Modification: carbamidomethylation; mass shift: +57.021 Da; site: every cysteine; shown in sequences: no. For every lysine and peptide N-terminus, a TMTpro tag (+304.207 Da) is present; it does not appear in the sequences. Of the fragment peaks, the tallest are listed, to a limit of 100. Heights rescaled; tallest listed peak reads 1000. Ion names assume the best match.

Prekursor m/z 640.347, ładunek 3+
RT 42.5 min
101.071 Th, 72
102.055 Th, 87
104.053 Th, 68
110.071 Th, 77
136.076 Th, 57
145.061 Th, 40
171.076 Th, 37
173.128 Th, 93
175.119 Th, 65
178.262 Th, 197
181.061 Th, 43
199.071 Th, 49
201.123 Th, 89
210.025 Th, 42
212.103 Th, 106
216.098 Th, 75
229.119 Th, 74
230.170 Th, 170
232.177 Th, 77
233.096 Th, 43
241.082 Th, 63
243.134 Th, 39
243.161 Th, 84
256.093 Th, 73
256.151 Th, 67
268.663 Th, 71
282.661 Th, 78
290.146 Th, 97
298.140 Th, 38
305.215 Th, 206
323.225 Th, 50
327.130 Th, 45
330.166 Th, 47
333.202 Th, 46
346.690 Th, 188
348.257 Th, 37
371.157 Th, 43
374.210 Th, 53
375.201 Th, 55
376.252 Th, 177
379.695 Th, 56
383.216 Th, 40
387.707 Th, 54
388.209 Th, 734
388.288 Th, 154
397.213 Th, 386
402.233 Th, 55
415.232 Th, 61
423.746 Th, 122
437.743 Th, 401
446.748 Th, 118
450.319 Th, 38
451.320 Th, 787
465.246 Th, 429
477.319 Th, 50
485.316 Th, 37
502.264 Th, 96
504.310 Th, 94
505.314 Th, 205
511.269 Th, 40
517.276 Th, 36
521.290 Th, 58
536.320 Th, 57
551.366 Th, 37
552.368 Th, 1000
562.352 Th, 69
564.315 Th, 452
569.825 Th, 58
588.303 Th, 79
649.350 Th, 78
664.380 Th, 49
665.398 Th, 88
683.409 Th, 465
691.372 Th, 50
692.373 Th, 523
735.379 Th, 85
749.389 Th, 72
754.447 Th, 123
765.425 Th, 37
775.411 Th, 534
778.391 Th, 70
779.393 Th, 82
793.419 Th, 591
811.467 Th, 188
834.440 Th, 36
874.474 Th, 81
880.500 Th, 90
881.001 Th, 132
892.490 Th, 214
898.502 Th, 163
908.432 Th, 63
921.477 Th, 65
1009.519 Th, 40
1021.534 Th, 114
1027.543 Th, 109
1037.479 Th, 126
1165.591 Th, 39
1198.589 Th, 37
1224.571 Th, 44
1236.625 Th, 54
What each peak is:
451.320,y1
552.368,y2
683.409,y3
754.447,y4
811.467,y5
898.502,y6
1027.543,y7
465.246,b1
564.315,b2
692.373,b3
793.419,b4
892.490,b5
1021.534,b6
1165.591,b8
1236.625,b9
665.398,y3-H2O
333.202,y3-H2O++
775.411,b4-H2O
874.474,b5-H2O
536.320,a2
664.380,a3
765.425,a4
145.061,internal-SG
173.128,internal-TV-CO
201.123,internal-TV
216.098,internal-SGA
229.119,internal-VE
233.096,internal-MT
330.166,internal-TVE
101.071,imm Q
102.055,imm E
104.053,imm M
305.215,whole tag
Assignment: CVQTVESGAMTK (prob. 0.99)
Mods: only the fixed ones | Monoisotopic mass: 1918.0149 Da | Taxon: Mus musculus | Order taken from the database: none

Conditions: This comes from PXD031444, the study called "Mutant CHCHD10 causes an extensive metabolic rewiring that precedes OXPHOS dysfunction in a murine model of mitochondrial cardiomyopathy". In terms of species, the sample is from Mus musculus. Sample conditions: material: heart. The protease used was trypsin. Fragmentation by HCD; spectra measured on Orbitrap Fusion Lumos.